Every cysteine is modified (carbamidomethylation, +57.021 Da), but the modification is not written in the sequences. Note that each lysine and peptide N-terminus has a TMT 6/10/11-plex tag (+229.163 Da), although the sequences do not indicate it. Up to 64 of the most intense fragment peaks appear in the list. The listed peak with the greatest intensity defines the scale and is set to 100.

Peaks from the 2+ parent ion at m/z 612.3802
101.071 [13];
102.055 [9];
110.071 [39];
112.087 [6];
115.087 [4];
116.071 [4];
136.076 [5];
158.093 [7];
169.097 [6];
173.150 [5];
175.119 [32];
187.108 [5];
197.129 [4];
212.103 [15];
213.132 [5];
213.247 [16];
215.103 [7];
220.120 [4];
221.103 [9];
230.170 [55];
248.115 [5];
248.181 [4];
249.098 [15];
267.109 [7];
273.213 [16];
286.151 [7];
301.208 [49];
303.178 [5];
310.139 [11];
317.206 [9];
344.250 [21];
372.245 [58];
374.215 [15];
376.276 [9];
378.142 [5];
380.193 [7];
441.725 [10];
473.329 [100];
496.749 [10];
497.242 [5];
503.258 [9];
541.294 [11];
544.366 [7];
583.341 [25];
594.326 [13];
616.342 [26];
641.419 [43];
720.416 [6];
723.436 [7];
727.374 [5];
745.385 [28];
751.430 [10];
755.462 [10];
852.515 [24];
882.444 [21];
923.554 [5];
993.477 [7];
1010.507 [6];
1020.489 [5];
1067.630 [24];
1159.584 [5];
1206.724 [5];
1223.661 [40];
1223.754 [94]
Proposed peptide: AAPNPAPK - 99%
Calculated mass: 1222.7440 Da; Intensity explained: 51%; Taxon: Homo sapiens; Observed mass: 1222.746 Da; Peptide ends: one end was not made by the enzyme; Order taken from the database: none
Assignments:
  376.276 y1+ +K
  473.329 y2+ +P
  544.366 y3+ +A
  641.419 y4+ +P
  755.462 y5+ +N
  852.515 y6+ +P
  923.554 y7+ +A
  301.208 b1+ +A
  372.245 b2+ +A
  583.341 b4+ +PN
  751.430 b6+ +PA
  273.213 a1+
  344.250 a2+
  723.436 a6+
  1223.754 p+
  380.193 internal-APNP
  230.170 intact tag

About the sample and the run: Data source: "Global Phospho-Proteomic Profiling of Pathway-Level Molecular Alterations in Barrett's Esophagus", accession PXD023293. The sample under study is from Homo sapiens. Recorded for this sample: material: esophageal biopsy; multiplexed: Barrett's esophagus, paired adjacent normal and non-Barrett's control biopsies. The proteins were cleaved with trypsin. Instrument = Q Exactive HF-X. Fragment m/z values are singly charged equivalents where a charge could be assigned, and as recorded otherwise.